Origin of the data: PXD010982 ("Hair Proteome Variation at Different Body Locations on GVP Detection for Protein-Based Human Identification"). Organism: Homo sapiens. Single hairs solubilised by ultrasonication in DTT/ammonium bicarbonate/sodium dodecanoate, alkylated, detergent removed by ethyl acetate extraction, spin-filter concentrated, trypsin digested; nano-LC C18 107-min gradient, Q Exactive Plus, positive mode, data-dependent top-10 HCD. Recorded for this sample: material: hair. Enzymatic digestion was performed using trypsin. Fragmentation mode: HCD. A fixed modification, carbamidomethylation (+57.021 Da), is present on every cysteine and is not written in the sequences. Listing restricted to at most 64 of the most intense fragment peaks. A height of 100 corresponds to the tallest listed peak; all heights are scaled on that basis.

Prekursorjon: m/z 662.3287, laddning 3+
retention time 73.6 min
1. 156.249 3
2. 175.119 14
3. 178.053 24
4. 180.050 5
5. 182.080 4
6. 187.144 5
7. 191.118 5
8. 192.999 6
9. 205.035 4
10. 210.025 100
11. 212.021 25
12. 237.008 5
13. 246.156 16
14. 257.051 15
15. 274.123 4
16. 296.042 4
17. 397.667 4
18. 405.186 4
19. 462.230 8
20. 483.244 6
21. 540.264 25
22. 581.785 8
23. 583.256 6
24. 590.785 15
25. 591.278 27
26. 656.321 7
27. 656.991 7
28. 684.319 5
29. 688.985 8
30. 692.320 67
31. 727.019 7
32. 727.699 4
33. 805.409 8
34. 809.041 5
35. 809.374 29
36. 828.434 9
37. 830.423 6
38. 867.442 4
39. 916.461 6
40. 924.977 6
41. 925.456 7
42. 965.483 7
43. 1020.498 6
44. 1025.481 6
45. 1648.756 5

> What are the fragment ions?
175.119: y1 +R
246.156: y2 +A
462.230: y4 +SE
591.278: y5 +E
692.320: y6 +T
805.409: y7 +L
1020.498: y9 +NT
867.442: y15^2+
965.483: b8
483.244: b8^2+
540.264: b9^2+ +N
590.785: b10^2+ +T
581.785: b10-H2O^2+
656.321: precursor-H2O^3+

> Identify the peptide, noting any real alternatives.
HNLRDSLENTLTESEAR
Reliability: almost certain
Runners-up: n/a

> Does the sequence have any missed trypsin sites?
The count is 1, after R4.

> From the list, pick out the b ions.
b8, b9 and b10.

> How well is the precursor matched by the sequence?
The calculated m/z comes out at 662.3276, for an error of +1.6 ppm.